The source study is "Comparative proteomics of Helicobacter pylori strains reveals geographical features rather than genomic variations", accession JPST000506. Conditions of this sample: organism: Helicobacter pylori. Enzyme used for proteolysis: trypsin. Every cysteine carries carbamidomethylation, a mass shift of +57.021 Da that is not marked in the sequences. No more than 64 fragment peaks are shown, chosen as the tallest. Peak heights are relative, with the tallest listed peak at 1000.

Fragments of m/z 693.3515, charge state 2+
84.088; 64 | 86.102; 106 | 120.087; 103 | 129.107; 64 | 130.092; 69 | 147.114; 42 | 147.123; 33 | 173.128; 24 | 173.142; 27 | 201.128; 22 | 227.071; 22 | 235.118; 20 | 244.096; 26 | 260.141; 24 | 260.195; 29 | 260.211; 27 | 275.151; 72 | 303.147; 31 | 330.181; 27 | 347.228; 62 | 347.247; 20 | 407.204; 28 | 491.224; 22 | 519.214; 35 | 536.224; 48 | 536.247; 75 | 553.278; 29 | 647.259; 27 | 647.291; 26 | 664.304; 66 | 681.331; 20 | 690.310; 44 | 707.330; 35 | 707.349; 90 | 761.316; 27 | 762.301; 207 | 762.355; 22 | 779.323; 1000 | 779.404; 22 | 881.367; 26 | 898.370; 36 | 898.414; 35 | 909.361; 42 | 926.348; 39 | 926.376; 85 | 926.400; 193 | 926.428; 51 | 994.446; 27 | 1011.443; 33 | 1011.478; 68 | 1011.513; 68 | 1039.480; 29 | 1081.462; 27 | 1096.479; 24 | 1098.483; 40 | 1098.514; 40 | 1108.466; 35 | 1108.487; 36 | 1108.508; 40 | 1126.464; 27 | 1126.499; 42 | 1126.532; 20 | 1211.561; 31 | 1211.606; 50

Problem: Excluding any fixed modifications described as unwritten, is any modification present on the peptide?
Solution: No, there is none to report.

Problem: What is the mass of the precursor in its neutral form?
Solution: Neutral mass: 1384.688 Da; formula: (m/z − 1.00728) × 2.

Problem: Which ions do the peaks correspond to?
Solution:
mz,ion
147.114,y(1) +K
260.195,y(2) +L
347.228,y(3) +S
407.204,b(3) +RYS
536.247,b(4) +E
664.304,b(5) +Q
779.323,b(6) +D
926.400,b(7) +F
1039.480,b(8) +I
1126.532,b(9) +S
1211.606,y(10)-H2O
303.147,b(2)-NH3
519.214,b(4)-NH3
761.316,b(6)-H2O
762.301,b(6)-NH3
909.361,b(7)-NH3
1108.508,b(9)-H2O
898.414,a(7)
1011.478,a(8)
1098.514,a(9)
244.096,internal QD

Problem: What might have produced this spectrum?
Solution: RYSEQDFISLK
Confidence in the match: 0.99

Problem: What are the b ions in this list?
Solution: b3, b4, b5, b6, b7, b8 and b9.